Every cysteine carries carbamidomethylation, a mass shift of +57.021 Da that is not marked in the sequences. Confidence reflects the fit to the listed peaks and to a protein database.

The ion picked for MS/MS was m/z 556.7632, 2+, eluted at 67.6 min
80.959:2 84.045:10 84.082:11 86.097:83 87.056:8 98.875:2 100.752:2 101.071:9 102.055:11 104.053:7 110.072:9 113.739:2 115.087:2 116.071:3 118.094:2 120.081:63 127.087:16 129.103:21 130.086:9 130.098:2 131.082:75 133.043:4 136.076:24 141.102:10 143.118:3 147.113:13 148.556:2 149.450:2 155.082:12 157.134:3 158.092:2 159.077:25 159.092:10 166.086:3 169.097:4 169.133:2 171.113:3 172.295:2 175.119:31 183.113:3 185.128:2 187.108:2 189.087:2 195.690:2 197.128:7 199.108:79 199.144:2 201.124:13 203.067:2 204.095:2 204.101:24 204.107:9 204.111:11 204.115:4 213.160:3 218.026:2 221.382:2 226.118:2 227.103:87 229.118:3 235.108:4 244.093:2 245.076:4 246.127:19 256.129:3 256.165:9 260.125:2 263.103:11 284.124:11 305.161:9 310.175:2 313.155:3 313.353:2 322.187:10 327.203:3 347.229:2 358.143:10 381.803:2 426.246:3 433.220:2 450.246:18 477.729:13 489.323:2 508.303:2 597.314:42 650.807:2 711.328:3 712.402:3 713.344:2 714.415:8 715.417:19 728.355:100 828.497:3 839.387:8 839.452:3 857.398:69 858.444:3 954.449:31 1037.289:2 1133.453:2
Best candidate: SAPEMFQFR
Conf.: 0.99
Mods: none; Elemental formula: C50H73N13O14S; Explained intensity: 60%; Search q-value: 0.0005; Termini: one end was not made by the enzyme
Marked peaks:
84.045 E-H2O immonium
101.071 Q immonium
102.055 E immonium
104.053 M immonium
120.081 F immonium
131.082 a2
141.102 int AP-CO
158.092 y1-NH3
159.077 b2
169.097 int AP
175.119 y1
199.108 int PE-CO
227.103 int PE
256.129 b3
305.161 y2-NH3
322.187 y2
358.143 int PEM
433.220 y3-NH3
450.246 y3
477.729 y7²⁺
597.314 y4
711.328 y5-NH3
728.355 y5
839.387 y6-H2O
857.398 y6
954.449 y7

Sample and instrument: Cleavage enzyme: trypsin. Source instrument: Q Exactive.